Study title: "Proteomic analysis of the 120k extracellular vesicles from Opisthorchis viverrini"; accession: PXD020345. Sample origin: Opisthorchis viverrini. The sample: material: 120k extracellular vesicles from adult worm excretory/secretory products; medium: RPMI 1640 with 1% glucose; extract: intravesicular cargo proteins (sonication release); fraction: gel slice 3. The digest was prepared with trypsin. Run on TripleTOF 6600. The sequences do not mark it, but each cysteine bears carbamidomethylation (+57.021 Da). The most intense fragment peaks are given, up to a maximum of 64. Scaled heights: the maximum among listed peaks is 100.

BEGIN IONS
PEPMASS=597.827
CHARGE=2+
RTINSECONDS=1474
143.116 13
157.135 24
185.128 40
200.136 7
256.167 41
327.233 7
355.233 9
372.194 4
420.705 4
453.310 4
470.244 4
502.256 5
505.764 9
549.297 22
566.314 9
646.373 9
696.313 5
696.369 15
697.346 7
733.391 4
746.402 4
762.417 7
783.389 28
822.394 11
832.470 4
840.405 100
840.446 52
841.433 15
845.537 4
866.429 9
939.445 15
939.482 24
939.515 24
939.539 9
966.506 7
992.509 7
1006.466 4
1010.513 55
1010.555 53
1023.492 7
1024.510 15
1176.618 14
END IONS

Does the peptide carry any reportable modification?
No modification to report.

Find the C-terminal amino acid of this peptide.
R, that is, arginine.

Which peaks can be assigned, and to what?
549.297 -> y5, 696.369 -> y6 +F, 783.389 -> y7 +S, 840.405 -> y8 +G, 420.705 -> y8^2, 939.482 -> y9 +V, 470.244 -> y9^2, 1010.513 -> y10 +A, 505.764 -> y10^2, 185.128 -> b2 +AI, 256.167 -> b3 +A, 355.233 -> b4 +V, 646.373 -> b7 +GSF, 733.391 -> b8 +S, 822.394 -> y8-H2O, 992.509 -> y10-H2O, 157.135 -> a2, 327.233 -> a4

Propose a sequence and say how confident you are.
#1 AIAVGSFSSISR (near certain)

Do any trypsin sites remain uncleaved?
No missed sites.

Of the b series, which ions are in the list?
b2, b3, b4, b7 and b8.

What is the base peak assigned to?
The ion at m/z 840.405 is y8, corresponding to the last 8 residues (GSFSSISR), charge 1+.